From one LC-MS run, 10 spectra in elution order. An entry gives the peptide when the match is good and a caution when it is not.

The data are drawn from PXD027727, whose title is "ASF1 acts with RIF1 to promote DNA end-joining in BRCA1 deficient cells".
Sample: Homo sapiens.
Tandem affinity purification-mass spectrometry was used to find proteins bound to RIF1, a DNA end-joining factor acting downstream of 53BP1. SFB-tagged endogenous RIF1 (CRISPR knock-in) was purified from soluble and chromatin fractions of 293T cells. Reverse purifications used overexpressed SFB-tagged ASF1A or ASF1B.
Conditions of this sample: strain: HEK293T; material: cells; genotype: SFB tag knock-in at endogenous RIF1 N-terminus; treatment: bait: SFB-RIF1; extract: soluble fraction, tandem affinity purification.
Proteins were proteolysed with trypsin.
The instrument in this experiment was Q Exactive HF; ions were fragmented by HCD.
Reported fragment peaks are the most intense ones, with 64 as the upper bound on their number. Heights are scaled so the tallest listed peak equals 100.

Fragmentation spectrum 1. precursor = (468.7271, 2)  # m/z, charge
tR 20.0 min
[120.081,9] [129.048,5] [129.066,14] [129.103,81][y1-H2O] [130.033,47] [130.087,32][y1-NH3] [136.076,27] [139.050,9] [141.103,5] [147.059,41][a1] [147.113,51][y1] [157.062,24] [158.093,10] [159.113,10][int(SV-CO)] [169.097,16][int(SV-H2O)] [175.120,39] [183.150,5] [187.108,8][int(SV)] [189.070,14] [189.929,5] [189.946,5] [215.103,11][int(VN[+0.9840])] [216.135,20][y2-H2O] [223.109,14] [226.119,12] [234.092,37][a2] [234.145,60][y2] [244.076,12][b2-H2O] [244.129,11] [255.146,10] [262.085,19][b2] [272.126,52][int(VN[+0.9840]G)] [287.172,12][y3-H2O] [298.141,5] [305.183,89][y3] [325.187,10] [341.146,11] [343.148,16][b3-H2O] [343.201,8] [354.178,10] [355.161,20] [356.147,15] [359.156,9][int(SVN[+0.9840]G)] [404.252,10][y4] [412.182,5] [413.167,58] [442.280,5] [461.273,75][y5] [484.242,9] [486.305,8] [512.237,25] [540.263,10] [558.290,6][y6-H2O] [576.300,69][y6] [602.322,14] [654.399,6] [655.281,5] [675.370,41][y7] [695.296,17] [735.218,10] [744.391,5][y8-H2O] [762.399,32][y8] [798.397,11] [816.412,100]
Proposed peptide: C[+71.0371]SVN[+0.9840]GVASK
Estimated probability: 0.90
Protein: Methylcrotonoyl-CoA carboxylase subunit alpha, mitochondrial (MCCC1, Q96RQ3)

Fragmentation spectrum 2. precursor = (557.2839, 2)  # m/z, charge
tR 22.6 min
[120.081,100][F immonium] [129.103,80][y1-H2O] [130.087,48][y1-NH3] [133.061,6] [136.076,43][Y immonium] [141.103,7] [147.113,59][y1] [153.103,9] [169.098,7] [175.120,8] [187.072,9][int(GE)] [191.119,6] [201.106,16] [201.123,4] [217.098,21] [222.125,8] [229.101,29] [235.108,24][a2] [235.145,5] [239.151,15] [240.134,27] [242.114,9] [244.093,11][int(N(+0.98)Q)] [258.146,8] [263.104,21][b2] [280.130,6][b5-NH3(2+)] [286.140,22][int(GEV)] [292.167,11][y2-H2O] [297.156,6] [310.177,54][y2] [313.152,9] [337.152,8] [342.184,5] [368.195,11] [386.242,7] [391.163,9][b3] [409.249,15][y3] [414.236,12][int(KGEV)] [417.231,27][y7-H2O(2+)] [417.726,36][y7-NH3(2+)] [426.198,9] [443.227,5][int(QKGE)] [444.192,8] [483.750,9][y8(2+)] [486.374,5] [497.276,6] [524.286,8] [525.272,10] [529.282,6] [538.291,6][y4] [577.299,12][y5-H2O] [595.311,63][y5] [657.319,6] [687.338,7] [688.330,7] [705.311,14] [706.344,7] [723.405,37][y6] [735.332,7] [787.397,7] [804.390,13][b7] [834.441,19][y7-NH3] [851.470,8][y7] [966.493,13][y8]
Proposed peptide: FN(+0.98)QKGEVYK
Estimated probability: 0.99
PTMs: deamidation on N2 | Chemical formula: C51H76N12O16 | Matched intensity: 70% | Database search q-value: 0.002 | Protein: Lipoamide acyltransferase component of branched-chain alpha-keto acid dehydrogenase complex, mitochondrial (DBT, P11182) | Stretches of unproven order: none

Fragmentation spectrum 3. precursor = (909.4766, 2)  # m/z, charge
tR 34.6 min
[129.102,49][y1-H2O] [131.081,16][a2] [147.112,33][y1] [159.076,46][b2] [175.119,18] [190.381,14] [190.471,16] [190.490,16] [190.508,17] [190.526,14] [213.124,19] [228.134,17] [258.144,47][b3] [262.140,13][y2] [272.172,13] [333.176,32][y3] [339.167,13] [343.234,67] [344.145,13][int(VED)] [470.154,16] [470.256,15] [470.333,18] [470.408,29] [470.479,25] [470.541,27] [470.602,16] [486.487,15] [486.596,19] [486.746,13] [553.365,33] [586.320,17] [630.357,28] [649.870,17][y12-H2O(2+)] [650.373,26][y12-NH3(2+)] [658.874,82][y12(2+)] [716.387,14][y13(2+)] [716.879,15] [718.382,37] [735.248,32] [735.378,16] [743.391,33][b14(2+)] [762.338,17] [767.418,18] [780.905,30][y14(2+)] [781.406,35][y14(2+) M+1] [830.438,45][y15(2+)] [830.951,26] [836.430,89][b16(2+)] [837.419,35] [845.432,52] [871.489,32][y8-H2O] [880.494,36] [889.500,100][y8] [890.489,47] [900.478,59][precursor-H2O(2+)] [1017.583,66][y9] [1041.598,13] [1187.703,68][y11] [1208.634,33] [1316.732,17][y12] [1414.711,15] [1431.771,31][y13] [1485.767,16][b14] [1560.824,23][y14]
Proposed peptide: SAVEDEGLKGK(+42.05)ISEADK
Estimated probability: 0.80
Lower-ranked matches: something unlisted (confidence 0.20)

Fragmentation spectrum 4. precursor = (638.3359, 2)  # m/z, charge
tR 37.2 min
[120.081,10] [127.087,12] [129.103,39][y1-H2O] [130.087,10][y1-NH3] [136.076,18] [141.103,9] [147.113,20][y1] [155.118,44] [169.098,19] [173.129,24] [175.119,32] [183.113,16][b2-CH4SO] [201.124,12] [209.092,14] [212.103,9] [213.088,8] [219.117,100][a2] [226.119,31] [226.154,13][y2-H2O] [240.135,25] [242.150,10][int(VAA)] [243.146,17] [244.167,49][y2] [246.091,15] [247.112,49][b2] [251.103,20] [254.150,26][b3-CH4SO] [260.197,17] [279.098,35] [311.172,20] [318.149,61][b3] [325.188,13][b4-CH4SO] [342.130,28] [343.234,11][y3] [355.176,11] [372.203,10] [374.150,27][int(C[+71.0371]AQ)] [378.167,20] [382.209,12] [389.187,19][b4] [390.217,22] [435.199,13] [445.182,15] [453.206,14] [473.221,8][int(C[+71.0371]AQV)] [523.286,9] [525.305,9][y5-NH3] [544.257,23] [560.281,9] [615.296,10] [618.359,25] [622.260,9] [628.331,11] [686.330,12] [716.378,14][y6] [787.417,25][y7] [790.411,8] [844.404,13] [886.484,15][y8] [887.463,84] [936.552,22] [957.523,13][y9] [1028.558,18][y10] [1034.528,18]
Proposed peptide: M[+15.9949]VAAVAC[+71.0371]AQVPK selected as M+1
Estimated probability: 0.90
Protein: Methylcrotonoyl-CoA carboxylase beta chain, mitochondrial (MCCC2, Q9HCC0)

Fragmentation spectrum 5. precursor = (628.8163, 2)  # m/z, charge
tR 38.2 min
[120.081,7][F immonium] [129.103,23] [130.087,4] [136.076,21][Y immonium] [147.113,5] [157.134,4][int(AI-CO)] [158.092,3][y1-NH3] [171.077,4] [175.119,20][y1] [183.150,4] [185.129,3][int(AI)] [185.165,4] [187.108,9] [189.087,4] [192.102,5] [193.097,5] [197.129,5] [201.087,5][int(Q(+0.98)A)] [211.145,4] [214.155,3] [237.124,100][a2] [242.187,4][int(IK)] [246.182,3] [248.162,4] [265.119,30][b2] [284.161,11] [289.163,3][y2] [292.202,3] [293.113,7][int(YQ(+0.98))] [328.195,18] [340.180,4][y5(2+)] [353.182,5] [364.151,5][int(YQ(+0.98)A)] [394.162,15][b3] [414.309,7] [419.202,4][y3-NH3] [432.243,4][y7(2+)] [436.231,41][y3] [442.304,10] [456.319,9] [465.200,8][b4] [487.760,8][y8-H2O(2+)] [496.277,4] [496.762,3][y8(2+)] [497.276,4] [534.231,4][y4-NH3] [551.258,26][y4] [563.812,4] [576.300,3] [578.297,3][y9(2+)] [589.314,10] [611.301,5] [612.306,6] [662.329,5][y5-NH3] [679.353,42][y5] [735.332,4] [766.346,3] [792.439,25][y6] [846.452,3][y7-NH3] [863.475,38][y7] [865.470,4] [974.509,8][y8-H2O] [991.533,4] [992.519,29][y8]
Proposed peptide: TYQ(+0.98)AIKDFNR
Estimated probability: 0.99
PTMs: deamidation on Q3 | Chemical formula: C56H85N15O18 | Matched intensity: 71% | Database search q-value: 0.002 | Protein: Acetyl-CoA carboxylase 1 (ACACA, Q13085) | Stretches of unproven order: none

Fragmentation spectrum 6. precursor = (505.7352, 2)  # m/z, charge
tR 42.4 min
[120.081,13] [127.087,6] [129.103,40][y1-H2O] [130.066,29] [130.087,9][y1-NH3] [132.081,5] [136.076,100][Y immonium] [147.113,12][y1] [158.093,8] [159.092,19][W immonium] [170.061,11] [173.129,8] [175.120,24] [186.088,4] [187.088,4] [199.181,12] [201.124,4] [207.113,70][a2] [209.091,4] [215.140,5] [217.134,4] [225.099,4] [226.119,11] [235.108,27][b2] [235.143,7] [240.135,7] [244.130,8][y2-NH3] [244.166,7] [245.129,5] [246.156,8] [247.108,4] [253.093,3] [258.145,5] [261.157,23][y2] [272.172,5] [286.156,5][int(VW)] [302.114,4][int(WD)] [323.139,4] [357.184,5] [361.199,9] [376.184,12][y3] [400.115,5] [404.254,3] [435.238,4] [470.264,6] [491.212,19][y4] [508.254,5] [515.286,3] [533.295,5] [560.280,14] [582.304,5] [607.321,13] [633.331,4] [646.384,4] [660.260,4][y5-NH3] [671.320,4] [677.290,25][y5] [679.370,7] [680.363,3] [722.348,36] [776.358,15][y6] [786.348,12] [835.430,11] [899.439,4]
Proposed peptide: AYVWDN(+0.98)NK
Estimated probability: 0.98
PTMs: deamidation on N6 | Chemical formula: C46H63N11O15 | Matched intensity: 51% | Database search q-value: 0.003 | Protein: Acetyl-CoA carboxylase 1 (ACACA, Q13085) | Stretches of unproven order: A1-Y2

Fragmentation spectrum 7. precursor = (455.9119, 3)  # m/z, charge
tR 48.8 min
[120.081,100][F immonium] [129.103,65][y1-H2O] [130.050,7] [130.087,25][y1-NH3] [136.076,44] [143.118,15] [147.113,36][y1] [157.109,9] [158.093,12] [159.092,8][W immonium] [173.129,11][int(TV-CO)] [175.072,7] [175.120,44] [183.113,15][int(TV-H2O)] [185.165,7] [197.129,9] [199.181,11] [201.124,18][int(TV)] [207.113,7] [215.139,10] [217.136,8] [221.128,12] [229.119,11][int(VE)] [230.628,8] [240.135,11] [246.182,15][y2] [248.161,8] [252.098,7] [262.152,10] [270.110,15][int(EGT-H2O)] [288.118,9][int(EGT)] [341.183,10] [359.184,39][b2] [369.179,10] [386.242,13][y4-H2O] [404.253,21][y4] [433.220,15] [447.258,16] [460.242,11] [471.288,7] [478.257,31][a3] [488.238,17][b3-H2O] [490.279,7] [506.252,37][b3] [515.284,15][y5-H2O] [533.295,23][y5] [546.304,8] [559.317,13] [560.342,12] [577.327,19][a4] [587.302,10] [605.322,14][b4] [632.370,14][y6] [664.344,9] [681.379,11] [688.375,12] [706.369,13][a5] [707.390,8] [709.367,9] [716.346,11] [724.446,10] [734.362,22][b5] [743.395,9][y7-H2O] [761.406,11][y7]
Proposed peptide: RW(+15.99)FVEVEGTVK
Estimated probability: 0.75
Lower-ranked matches: something unlisted (confidence 0.25)

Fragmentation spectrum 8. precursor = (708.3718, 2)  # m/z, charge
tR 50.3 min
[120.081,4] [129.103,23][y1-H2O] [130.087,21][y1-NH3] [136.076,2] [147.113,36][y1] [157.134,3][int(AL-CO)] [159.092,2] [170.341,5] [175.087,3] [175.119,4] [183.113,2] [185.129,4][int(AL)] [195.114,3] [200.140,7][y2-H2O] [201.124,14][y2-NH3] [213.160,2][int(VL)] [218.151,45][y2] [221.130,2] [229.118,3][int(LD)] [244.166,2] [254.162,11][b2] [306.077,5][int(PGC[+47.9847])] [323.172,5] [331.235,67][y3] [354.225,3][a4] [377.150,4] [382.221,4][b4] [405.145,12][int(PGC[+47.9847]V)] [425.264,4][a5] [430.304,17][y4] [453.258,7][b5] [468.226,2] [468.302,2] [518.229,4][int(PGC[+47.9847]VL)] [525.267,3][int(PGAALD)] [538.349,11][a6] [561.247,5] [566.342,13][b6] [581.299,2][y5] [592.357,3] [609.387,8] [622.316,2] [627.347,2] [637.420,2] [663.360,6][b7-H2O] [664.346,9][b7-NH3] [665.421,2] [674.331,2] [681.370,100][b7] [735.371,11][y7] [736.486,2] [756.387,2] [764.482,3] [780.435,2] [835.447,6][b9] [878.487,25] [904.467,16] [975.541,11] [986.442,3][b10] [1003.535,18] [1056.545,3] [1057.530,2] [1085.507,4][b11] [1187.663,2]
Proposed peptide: RPGAALDPGC[+47.9847]VLAK
Estimated probability: 0.40
Lower-ranked matches: something unlisted (confidence 0.60)

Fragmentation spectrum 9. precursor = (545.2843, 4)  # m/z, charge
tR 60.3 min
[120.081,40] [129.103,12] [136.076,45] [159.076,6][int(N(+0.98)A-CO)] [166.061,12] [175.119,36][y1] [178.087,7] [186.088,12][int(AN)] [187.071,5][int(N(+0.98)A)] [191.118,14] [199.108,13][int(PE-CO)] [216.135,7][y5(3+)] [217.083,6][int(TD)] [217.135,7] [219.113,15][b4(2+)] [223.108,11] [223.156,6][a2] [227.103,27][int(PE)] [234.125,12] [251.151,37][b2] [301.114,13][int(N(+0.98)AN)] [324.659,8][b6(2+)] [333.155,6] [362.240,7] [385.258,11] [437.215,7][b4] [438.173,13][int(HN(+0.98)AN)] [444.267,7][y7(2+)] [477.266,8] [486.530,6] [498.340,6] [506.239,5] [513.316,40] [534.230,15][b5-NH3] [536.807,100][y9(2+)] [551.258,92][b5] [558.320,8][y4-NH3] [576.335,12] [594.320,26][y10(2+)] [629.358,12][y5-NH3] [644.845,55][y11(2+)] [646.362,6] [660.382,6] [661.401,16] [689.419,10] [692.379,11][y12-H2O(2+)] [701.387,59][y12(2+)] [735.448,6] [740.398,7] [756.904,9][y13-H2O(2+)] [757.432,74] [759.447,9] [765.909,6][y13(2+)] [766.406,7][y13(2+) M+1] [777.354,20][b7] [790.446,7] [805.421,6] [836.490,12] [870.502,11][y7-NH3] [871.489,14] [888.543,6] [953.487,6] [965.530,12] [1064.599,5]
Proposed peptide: IHN(+0.98)ANPELTDGQIQAMLRR
Estimated probability: 0.90
Lower-ranked matches: IHNAN(+0.98)PELTDGQIQAMLRR (confidence 0.05)
These differ only in where the modification sits.
PTMs: deamidation on N3 | Chemical formula: C91H152N30O30S | Matched intensity: 58% | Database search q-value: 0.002 | Protein: Acetyl-CoA carboxylase 1 (ACACA, Q13085) | Stretches of unproven order: I1-H2, N3-A4, G11-Q12, I13-Q14, A15-R18

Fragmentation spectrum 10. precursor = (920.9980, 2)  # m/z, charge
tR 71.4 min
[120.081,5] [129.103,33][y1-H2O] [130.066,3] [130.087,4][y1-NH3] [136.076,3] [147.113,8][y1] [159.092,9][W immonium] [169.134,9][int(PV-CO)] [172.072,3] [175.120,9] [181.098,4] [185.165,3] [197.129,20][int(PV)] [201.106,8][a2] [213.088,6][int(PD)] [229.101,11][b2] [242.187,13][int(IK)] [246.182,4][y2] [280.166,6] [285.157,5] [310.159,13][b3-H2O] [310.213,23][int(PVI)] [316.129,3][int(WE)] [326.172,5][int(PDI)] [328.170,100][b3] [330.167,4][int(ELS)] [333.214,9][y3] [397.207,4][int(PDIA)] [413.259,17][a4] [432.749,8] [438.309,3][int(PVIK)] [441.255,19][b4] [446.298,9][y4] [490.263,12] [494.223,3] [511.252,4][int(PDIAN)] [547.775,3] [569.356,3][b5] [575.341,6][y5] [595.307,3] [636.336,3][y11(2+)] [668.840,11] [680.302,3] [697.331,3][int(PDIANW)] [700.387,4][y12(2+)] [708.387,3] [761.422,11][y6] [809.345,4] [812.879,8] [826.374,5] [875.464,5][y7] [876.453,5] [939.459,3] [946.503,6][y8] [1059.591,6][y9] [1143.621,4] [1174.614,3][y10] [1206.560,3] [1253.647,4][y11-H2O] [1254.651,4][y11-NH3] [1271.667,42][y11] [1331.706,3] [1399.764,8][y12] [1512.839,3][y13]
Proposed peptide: MPVIKPDIANWELSVK selected as M+1
Estimated probability: 0.90
PTMs: none | Chemical formula: C85H138N20O23S | Matched intensity: 78% | Protein: Propionyl-CoA carboxylase alpha chain, mitochondrial (PCCA, P05165) | Stretches of unproven order: M1-P2